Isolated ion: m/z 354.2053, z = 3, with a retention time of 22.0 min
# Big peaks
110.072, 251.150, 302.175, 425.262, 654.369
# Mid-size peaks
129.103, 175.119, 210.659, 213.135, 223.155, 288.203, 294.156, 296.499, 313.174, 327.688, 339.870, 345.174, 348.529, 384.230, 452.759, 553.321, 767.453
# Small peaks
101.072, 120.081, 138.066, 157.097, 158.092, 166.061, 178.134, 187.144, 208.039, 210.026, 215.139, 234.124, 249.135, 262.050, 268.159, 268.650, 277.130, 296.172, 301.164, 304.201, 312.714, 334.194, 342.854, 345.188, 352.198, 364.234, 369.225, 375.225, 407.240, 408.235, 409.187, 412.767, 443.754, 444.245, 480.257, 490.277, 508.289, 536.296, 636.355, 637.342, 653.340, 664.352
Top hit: [+43.0058]-LHLTQHLR
Reliability: 0.90
Other contenders: [+43.0058]-IHLTQHLR 0.10
The I/L forms fit the peaks equally well.
Elemental formula: C46H77N17O12
Monoisotopic mass: 1059.5938 Da
Cleavages seen: 7 of 7
Observed mass: 1059.594 Da
Peak labels for the leading candidate:
y1: 175.119
y2: 288.203
y3: 425.262
y3^2: 213.135
y4: 553.321
y5: 654.369
y5^2: 327.688
y6: 767.453
y6^2: 384.230
y7^2: 452.759
y7^3: 302.175
b1: 157.097
b2: 294.156
b3: 407.240
b4: 508.289
b7^2: 443.754
y1-17: 158.092
y3-17: 408.235
y4-17: 536.296
y4-17^2: 268.650
y5-17: 637.342
y6-18^2: 375.225
y7-17^2: 444.245
b4-18: 490.277
a1: 129.103
prec-17^3: 348.529
int LT-28: 187.144
int LT: 215.139
int HL-28: 223.155
int HL: 251.150
int HLT: 352.198
int HLTQ: 480.257
immonium Q: 101.072
immonium H: 110.072

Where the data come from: The material is from Homo sapiens. Sample details: strain: U2OS; material: cells; method: Q Exactive HF; fraction: F6. Protease for the digest: trypsin. Peptide fragmentation: HCD.